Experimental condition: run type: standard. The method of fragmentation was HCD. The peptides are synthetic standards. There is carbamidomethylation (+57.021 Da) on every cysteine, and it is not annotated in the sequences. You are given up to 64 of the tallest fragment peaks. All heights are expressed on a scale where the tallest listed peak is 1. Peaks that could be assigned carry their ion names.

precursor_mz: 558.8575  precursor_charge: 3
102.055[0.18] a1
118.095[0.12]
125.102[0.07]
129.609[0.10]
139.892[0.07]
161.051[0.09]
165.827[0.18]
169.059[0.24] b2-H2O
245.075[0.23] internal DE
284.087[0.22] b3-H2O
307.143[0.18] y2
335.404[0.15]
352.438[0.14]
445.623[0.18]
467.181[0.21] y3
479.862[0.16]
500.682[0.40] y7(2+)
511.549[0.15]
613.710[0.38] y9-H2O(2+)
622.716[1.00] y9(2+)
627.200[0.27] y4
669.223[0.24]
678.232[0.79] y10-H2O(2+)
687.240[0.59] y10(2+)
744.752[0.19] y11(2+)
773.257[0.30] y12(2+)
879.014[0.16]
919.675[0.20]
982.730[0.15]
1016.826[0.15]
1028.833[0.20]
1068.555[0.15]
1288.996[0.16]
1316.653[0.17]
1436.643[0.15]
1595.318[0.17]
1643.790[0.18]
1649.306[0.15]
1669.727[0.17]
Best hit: EGDEEDRGCCCCK (prob. 99%)
Mods: only the fixed ones
Chemical formula: C59H95N21O28S4
Error: -1.9 ppm
Matched intensity: 58%
Backbone bonds with an ion: 8 of 12
Observed mass: 1673.551 Da